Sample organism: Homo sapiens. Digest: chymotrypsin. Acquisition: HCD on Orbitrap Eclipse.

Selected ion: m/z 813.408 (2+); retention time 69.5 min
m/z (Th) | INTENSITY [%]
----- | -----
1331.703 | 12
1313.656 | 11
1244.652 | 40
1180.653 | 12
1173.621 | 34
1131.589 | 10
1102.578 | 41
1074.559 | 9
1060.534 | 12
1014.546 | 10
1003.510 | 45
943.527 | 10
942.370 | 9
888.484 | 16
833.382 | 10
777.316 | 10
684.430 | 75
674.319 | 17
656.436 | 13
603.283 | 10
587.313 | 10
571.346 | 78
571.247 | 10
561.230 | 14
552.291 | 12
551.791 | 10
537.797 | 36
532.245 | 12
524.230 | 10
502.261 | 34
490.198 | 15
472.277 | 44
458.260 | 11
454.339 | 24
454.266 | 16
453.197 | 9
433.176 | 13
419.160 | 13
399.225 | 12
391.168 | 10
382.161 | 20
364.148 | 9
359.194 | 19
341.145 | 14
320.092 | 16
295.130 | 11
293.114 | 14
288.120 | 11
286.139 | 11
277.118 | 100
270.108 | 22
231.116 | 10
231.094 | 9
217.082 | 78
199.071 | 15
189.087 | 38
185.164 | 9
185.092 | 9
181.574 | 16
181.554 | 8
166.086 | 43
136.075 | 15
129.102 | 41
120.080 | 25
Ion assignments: 120.080 is immonium F | 166.086 is y1 | 189.087 is SE-CO internal | 199.071 is SE-H2O internal | 217.082 is SE internal | 231.094 is b2 | 270.108 is ASE-H2O internal | 277.118 is y2-H2O | 286.139 is DVA internal | 288.120 is ASE internal | 295.130 is y2 | 320.092 is GM[Oxidation]D internal | 359.194 is b3 | 364.148 is y3-H2O | 382.161 is y3 | 419.160 is GM[Oxidation]DV internal | 433.176 is IGM[Oxidation]D internal | 453.197 is y4 | 454.266 is b4-H2O | 454.339 is KIVI internal | 472.277 is b4 | 502.261 is b9 2+ | 524.230 is y5 | 551.791 is b10 2+ | 552.291 is b10 2+ isotope | 571.346 is b5 | 587.313 is b11 2+ | 656.436 is a6 | 684.430 is b6 | 888.484 is b8 | 1003.510 is b9 | 1102.578 is b10 | 1173.621 is b11 | 1180.653 is b12-CH4SO | 1244.652 is b12 | 1313.656 is b13-H2O | 1331.703 is b13
What it could be: {"TEKIVIGM[Oxidation]DVAASEF": "99%"}
Modified residues: oxidation on M8
Molecular formula: C71H116N16O25S
Calculated mass: 1624.8018 Da
Share of listed intensity explained: 73%
Bond coverage: 12 of 14
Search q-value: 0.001
From protein: Gamma-enolase (ENO2, P09104)
Protein's organism: Homo sapiens
Neutral mass: 1624.801 Da